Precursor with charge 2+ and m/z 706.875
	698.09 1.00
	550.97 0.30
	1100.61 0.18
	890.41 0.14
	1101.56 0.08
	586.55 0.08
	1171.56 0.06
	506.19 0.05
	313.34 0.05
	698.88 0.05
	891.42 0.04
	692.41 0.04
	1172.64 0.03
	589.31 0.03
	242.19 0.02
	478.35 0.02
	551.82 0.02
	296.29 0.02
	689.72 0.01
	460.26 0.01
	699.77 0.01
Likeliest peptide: QLAPIWDELAEK - good
Modifications: none
Elemental formula: C65H101N15O20
Monoisotopic mass: 1411.7347 Da
Bonds covered: 5 of 11
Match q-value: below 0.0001
Measured neutral mass: 1411.735 Da
Order not shown by the fragments: Q1-L2, P4-I5, W6-D7, L9-K12
Labelled peaks: y4 at 460.26 | y5 at 589.31 | y7 at 890.41 | y9 at 1100.61 | y9 2+ at 550.97 | y10 at 1171.56 | y10 2+ at 586.55 | b2 at 242.19 | b3 at 313.34 | b5-NH3 at 506.19 | b6-NH3 at 692.41 | p-H2O 2+ at 698.09 | y7 M+1 at 891.42 | y9 M+1 at 1101.56 | y10 M+1 at 1172.64

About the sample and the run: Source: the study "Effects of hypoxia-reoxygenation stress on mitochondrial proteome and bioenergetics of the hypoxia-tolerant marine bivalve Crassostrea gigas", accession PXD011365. The sample was sourced from Magallana gigas. Sample conditions: material: gill mitochondria; extract: phosphoprotein-enriched mitochondrial proteins. Digestion protease: trypsin. Fragment masses are of low resolution, good to about 0.5 m/z.